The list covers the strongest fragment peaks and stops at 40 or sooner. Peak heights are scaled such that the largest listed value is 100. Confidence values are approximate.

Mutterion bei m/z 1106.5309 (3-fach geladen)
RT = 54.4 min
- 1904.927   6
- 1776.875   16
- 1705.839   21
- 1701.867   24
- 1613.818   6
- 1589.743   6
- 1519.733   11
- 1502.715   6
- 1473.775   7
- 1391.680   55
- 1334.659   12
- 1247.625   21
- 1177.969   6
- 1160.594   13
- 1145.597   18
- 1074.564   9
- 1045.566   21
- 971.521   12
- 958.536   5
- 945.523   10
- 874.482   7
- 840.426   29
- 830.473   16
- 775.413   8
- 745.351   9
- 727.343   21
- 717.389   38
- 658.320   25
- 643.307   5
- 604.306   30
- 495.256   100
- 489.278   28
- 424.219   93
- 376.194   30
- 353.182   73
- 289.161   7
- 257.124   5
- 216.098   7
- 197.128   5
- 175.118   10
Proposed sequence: GDNADSSNTALNM(ox)PVIPMNTIAEAVIEMINR
Confidence: 85%
Close rivals: other (15%)
Modifications: oxidation on M13; Formula: C137H229N39O50S3; Precursor error: -0.9 ppm; Intensity explained: 12%; Bond coverage: 9 of 30; From protein: UDP-N-acetylglucosamine--peptide N-acetylglucosaminyltransferase 110 kDa subunit (OGT, O15294); Precursor neutral mass: 3316.571 Da; Specificity: one end was not made by the enzyme
Peak labels: y1 (175.12), y2 (289.16), y6 (775.41), y7 (874.48), y8 (945.52), y9 (1074.56), y10 (1145.60), y13 (1473.78), y15 (1701.87)

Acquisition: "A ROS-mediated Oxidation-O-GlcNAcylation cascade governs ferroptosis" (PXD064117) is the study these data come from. Species: Homo sapiens. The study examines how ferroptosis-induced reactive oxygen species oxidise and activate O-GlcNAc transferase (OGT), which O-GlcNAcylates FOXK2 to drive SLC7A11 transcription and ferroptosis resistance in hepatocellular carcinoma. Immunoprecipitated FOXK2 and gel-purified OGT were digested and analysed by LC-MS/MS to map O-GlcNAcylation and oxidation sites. Experimental condition: material: gel band of OGT protein; extract: SDS-PAGE in-gel trypsin digest. Proteins were subjected to digestion with trypsin. Tandem mass spectra were obtained on Orbitrap Fusion Lumos by means of HCD fragmentation.